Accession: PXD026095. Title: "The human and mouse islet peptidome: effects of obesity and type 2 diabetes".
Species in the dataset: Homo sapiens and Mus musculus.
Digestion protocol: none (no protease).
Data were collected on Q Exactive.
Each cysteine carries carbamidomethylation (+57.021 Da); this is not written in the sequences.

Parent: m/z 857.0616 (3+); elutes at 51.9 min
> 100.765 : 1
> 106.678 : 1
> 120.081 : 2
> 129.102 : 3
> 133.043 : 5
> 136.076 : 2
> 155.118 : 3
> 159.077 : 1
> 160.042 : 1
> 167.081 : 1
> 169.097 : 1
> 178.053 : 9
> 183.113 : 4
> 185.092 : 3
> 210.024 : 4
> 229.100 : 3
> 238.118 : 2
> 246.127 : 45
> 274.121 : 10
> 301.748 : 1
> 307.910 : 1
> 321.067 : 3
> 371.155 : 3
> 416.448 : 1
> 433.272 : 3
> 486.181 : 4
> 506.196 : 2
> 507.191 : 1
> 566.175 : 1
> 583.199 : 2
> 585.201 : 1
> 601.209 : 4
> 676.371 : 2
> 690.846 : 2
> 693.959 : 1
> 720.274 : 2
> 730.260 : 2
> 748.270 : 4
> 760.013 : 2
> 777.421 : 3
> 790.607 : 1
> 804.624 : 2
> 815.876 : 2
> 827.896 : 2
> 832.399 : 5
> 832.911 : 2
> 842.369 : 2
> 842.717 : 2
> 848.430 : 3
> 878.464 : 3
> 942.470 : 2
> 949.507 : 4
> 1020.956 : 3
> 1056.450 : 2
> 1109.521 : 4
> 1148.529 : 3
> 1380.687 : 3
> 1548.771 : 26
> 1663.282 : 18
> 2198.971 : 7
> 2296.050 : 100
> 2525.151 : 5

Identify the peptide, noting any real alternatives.
CLPSADDDFPAGTLCATTGWGKTK
Assignment confidence: 99%

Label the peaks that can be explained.
2296.050 (y22), 246.127 (a2), 1548.771 (y15), 274.121 (b2), 2198.971 (y21), 133.043 (a1), 601.209 (internal PSADDD), 486.181 (internal PSADD), 949.507 (y9), 1109.521 (y10), 1380.687 (y13), 1148.529 (y22^2), 878.464 (y8), 129.102 (y1-18), 848.430 (y16^2), 433.272 (y4), 371.155 (internal PSAD), 1020.956 (y19^2), 777.421 (y7), 185.092 (internal PS), 120.081 (imm F), 690.846 (y13^2), 676.371 (y6), 167.081 (internal PS-18), 169.097 (internal PA), 159.077 (internal SA)

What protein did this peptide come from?
Chymotrypsinogen B2 (CTRB2, Q6GPI1, Homo sapiens), residues 140 to 163; number of other genes with the same peptide: 1.

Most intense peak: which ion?
m/z 2296.050 is labelled y22, which refers to the last 22 residues (PSADDDFPAGTLCATTGWGKTK), charge 1+.